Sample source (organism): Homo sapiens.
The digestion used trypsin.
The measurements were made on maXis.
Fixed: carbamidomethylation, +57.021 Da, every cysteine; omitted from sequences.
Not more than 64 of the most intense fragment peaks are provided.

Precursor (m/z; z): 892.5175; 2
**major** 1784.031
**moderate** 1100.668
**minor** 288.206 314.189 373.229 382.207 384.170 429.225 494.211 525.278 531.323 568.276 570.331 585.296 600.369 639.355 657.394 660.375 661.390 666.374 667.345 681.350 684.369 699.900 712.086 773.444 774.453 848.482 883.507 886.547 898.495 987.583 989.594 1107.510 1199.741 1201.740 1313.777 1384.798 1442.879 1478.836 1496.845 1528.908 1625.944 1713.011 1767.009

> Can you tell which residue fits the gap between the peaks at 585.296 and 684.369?
The separation is 99.073, consistent with valine (V) at residue mass 99.068.

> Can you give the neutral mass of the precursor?
The value is 1783.020 Da, the product of (m/z − 1.00728) and 2.

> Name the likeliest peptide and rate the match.
AALSGANVLTLIEKDIR
P(correct): 99%
Other possibilities: none in contention

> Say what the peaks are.
y2 at 288.21 | b5-H2O at 382.21 | y4 at 531.32 | b7-NH3 at 568.28 | b7 at 585.30 | y10^2 at 600.37 | y11^2 at 657.39 | y5 at 660.38 | b8-NH3 at 667.35 | b8 at 684.37 | y6 at 773.44 | y16-NH3^2 at 848.48 | precursor-H2O^2 at 883.51 | y7 at 886.55 | b10 at 898.50 | y8 at 987.58 | y9 at 1100.67 | y10 at 1199.74 | y11 at 1313.78 | y12 at 1384.80 | b15-H2O at 1478.84 | b15 at 1496.85 | y16 at 1713.01 | precursor at 1784.03

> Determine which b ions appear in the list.
b7, b8, b10 and b15.